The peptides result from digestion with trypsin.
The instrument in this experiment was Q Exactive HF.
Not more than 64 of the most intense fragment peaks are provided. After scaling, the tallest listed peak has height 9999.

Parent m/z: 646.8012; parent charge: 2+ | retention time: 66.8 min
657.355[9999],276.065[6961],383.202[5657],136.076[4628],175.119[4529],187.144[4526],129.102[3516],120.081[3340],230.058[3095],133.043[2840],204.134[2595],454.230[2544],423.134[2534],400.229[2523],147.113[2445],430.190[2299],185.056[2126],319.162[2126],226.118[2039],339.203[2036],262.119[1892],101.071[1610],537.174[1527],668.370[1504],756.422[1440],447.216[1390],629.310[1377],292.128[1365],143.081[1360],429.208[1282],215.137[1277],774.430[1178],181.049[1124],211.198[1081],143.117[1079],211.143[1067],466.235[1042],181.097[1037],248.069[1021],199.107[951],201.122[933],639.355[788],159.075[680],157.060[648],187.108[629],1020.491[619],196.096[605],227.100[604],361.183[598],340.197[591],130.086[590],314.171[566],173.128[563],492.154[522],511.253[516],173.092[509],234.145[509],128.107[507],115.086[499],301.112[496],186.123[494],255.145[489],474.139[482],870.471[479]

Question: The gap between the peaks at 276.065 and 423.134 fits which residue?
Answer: That is a gap of 147.069, so it matches phenylalanine (F) (residue mass 147.068).

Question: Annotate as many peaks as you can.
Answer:
147.113  y1
204.134  y2
319.162  y3
447.216  y4
657.355  y6
756.422  y7
870.471  y8
276.065  b2
423.134  b3
537.174  b4
129.102  y1-H2O
130.086  y1-NH3
186.123  y2-H2O
187.108  y2-NH3
429.208  y4-H2O
430.190  y4-NH3
133.043  a1
248.069  a2
301.112  int QDG
339.203  int PLQ
454.230  int PLQD
511.253  int PLQDG
101.071  immonium Q
120.081  immonium F

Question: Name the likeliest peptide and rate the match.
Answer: C[Carbamidomethyl]DFNVPLQDGK 99%

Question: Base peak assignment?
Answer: Assignment for m/z 657.355: y6, i.e. the last 6 residues (PLQDGK), charge 1+.

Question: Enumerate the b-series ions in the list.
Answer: b2, b3 and b4.

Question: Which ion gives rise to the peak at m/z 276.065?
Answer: Peak m/z 276.065 -> b2: the first 2 residues (CD), charge 1+.